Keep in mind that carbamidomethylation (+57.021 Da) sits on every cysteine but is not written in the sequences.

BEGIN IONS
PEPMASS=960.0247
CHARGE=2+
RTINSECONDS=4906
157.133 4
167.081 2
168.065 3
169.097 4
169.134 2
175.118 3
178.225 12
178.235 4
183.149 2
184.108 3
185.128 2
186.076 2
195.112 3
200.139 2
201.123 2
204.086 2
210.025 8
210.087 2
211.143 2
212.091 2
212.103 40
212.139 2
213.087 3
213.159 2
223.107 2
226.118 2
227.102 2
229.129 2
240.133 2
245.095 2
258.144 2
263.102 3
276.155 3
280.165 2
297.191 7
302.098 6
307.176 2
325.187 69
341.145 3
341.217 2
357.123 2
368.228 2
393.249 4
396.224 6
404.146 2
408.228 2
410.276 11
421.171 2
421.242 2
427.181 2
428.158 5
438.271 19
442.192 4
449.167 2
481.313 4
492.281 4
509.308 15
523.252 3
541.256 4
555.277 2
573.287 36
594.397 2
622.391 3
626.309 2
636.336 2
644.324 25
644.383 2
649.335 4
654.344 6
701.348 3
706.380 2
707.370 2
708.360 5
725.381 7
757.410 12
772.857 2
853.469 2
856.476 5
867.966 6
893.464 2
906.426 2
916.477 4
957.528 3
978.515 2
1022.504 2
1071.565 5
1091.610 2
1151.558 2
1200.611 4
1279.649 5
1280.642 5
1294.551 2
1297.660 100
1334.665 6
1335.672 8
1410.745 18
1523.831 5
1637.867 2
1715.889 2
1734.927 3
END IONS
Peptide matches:
- AIPNILPENTVIAPAEEK, very high
Chemical formula: C86H143N21O28
Mass error: -3.3 ppm
Share of listed intensity explained: 72%
Bond coverage: 13 of 17
Neutral mass: 1918.035 Da
Order not fixed by the main ion series: A1-I2, P14-E16, E17-K18
Marked peaks:
  157.133 a2
  169.097 int AP
  183.149 int IP-CO
  184.108 int PN-CO
  185.128 b2
  201.123 int TV
  211.143 int IP
  212.103 int PN
  213.159 int VI
  227.102 int PE
  240.133 int APA
  258.144 y2-H2O
  276.155 y2
  325.187 int IPN
  341.145 int PEN
  341.217 int NIL
  368.228 a4
  396.224 b4
  427.181 int PAEE
  438.271 int IPNI
  442.192 int PENT
  481.313 a5
  492.281 b5-NH3
  509.308 b5
  555.277 y5-H2O
  573.287 y5
  594.397 a6
  622.391 b6
  626.309 y6-H2O
  644.324 y6
  649.335 y12^2
  654.344 int PENTVI
  757.410 y7
  856.476 y8
  867.966 y16^2
  957.528 y9
  1071.565 y10
  1200.611 y11
  1279.649 y12-H2O
  1280.642 y12-NH3
  1297.660 y12
  1410.745 y13
  1523.831 y14
  1637.867 y15
  1734.927 y16

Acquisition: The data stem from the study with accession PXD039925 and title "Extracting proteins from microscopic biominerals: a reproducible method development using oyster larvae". The sample analysed here came from Magallana hongkongensis. Recorded for this sample: material: larval shell; time: larva. Digestion of the proteins employed trypsin. Acquired on Orbitrap Fusion Lumos with HCD.